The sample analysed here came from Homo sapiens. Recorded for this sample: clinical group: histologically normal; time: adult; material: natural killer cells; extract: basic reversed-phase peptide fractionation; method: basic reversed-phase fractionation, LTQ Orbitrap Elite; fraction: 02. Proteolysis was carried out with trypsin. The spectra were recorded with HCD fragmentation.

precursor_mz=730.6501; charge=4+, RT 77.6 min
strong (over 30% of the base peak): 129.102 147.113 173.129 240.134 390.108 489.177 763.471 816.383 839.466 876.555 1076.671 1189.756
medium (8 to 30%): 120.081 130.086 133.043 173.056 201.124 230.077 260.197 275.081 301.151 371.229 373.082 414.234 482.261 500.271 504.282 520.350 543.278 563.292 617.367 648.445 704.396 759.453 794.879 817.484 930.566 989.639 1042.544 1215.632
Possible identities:
- (+43.01)-EKIEKELETVC(+57.02)NDVLSLLDKFLIK - 99%
Theoretical neutral mass: 2918.5675 Da
Organism: Homo sapiens
Order not fixed by the main ion series: K5-E8, T9-V10, N12-D13, F21-L22
Peaks accounted for: 129.102: y1-H2O; 1076.671: y9; 390.108: internal C(+57.02)ND; 1189.756: y10; 876.555: y7; 816.383: b13^2; 763.471: y6; 839.466: y14^2; 489.177: internal VC(+57.02)ND; 147.113: y1; 173.129: internal TV-CO; 260.197: y2; 130.086: y1-NH3; 989.639: y8; 133.043: Imm-C(cam); 173.056: b1; 543.278: b4; 520.350: y4; 120.081: Imm-F; 301.151: b2; 414.234: b3; 504.282: internal LDKF; 201.124: internal TV; 275.081: internal C(+57.02)N; 371.229: internal KIE; 500.271: internal IEKE; 648.445: y5; 230.077: internal ND; 1042.544: b8; 759.453: y13^2; 563.292: b9-H2O^2